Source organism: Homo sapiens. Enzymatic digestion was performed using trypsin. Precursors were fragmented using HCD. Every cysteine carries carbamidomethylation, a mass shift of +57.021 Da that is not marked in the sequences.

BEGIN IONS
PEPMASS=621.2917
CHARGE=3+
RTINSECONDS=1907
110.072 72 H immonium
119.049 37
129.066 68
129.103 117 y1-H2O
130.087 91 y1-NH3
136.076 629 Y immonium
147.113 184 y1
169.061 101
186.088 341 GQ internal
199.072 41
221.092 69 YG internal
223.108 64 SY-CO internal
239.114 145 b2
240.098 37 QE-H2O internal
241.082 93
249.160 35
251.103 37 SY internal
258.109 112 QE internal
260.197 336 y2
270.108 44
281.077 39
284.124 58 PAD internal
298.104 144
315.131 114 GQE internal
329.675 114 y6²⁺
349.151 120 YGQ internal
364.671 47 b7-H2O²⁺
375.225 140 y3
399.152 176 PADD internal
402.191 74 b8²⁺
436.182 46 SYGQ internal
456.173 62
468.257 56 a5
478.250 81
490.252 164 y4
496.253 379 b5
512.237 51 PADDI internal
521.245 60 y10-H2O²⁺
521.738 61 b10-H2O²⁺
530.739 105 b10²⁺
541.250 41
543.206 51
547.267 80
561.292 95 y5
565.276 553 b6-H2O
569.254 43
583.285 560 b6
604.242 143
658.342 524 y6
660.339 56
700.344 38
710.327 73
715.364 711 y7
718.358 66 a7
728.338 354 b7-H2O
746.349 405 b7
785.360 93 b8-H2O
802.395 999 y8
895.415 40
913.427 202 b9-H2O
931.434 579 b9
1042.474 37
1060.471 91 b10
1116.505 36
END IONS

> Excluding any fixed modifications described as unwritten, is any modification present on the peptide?
None.

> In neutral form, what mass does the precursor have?
Take the m/z, subtract 1.00728, multiply what remains by 3, and you get 1860.853 Da.

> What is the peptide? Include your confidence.
HTSGLSYGQESGPADDIK
Probability: 0.99
Other contenders: nothing close

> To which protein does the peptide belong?
E3 ubiquitin-protein ligase RNF19B (RNF19B, Q6ZMZ0), residues 268 to 285.

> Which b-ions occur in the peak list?
b2, b5, b6, b7, b8, b9 and b10.

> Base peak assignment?
The peak at m/z 802.395 belongs to y8, i.e. the last 8 residues (SGPADDIK), charge 1+.